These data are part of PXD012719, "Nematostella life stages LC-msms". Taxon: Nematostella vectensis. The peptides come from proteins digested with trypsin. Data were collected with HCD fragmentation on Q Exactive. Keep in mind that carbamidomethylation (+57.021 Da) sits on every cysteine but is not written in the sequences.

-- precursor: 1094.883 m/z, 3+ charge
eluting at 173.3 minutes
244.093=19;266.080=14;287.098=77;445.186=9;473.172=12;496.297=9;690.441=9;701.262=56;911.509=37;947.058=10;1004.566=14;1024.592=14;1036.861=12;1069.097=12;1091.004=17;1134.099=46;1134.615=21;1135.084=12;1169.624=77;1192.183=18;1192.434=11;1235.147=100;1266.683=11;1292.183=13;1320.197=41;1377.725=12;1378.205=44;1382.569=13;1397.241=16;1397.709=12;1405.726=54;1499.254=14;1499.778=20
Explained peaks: 287.098 b2, 445.186 a3, 473.172 b3, 496.297 y4, 701.262 b6, 911.509 y8, 1024.592 y9, 1134.099 y20++, 1169.624 y21++, 1235.147 y22++, 1320.197 y24++, 1405.726 y26++
Sequences that fit: {"[Carbamyl]-DQWGNGLMAMEDALALEKEILSSLQALHR": 0.35, "none of these": 0.65}
Neutral mass: 3281.627 Da